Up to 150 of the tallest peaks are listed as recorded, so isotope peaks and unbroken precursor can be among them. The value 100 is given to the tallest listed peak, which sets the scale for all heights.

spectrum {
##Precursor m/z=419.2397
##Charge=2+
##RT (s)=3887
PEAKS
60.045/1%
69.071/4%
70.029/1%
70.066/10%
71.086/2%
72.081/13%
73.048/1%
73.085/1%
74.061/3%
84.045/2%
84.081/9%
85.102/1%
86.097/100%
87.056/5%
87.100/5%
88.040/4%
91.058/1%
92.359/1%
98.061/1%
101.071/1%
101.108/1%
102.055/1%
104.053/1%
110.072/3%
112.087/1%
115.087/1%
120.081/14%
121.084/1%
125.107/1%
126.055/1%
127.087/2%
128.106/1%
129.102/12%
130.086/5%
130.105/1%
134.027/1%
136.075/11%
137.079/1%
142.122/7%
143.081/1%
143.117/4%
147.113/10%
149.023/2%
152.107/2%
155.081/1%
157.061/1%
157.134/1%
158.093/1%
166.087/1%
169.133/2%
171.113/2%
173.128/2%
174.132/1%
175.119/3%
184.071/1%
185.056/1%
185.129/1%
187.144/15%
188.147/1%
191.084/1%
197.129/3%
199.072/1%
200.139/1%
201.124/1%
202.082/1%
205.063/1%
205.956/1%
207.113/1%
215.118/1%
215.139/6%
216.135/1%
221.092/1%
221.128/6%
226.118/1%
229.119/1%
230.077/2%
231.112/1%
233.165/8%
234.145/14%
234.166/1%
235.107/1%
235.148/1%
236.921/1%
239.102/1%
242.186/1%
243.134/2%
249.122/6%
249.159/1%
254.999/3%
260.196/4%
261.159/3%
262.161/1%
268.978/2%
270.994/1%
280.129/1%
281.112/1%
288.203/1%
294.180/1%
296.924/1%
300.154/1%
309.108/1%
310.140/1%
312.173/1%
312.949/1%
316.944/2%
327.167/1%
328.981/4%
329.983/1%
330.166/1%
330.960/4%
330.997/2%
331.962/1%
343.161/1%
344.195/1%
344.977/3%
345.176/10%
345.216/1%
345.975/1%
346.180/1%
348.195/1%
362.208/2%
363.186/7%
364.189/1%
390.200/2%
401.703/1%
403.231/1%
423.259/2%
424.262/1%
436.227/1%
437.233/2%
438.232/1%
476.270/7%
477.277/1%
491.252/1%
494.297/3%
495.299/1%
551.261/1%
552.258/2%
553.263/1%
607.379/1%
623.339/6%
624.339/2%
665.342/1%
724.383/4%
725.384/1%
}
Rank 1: ITFIESK (prob. 0.99)
Modifications: none
Elemental formula: C39H64N8O12
Monoisotopic mass: 836.4644 Da
Mass error: +0.6 ppm
Share of listed intensity explained: 64%
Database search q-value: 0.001
Neutral mass: 836.465 Da
Residues the ladder does not order: none
Assigned peaks: 86.097 immonium L/I, 187.144 a2, 120.081 immonium F, 234.145 y2, 129.102 y1-H2O, 147.113 y1, 345.176 y3-H2O, 84.081 immonium K-NH3, 233.165 int. FI-CO, 363.186 y3, 476.270 y4, 623.339 y5, 215.139 b2, 249.122 int. TF, 221.128 int. TF-CO, 87.100 immonium L/I isotope, 130.086 y1-NH3, 724.383 y6, 261.159 int. FI, 74.061 immonium T, 197.129 b2-H2O, 362.208 b3, 84.045 immonium E-H2O, 624.339 y5 isotope, 243.134 int. IE, 390.200 int. FIE, 216.135 y2-H2O, 121.084 immonium F isotope, 102.055 immonium E, 231.112 int. TF-H2O, 60.045 immonium S, 234.166 int. FI-CO isotope, 101.108 immonium K, 235.148 y2 isotope, 364.189 y3 isotope, 346.180 y3-H2O isotope, 491.252 int. TFIE, 344.195 b3-H2O, 477.277 y4 isotope, 330.166 int. IES, 188.147 a2 isotope, 725.384 y6 isotope, 262.161 int. FI isotope, 130.105 y1-H2O isotope, 312.173 y5++

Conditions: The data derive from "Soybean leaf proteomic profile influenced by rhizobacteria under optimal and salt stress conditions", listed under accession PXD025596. Sample species: Glycine max. The protease used was trypsin. What were the spectra measured on? Q Exactive HF.